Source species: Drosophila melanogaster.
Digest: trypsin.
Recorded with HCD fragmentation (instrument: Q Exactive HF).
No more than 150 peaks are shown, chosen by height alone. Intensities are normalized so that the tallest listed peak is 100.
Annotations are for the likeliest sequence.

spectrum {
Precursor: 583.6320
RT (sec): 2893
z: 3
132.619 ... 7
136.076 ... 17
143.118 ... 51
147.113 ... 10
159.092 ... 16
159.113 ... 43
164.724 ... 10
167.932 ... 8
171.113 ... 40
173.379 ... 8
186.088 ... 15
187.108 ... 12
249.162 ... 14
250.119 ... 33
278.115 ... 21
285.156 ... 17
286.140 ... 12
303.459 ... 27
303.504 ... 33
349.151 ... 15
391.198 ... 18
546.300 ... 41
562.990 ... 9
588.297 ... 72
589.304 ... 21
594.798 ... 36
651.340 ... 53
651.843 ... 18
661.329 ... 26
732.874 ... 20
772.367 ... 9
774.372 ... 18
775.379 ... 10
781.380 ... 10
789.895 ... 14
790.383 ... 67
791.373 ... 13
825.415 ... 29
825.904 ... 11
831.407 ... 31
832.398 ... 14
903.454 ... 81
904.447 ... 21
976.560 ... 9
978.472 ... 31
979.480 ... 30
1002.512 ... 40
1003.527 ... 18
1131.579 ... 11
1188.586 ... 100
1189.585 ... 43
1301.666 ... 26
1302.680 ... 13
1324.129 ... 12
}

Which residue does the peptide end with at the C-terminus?
Lysine, i.e. K.

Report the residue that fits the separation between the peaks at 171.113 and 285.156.
Observed 114.043, residue mass 114.043, matched to asparagine (N).

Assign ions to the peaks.
- 136.076: imm Y
- 143.118: a2
- 147.113: y1
- 171.113: b2
- 186.088: int. AN
- 250.119: int. NY-CO
- 278.115: int. NY
- 285.156: b3
- 286.140: int. GEV
- 349.151: int. ANY
- 391.198: int. NYL
- 546.300: y4
- 594.798: y10++
- 651.340: y11++
- 651.843: y11++ isotope
- 661.329: y5
- 732.874: y12++
- 772.367: y6-H2O
- 781.380: y13-NH3++
- 789.895: y13++
- 825.415: y14++
- 903.454: y7
- 1002.512: y8
- 1131.579: y9
- 1188.586: y10
- 1189.585: y10 isotope
- 1301.666: y11
- 1302.680: y11 isotope

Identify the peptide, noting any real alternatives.
VANYLGEVLEDQRDK (confident)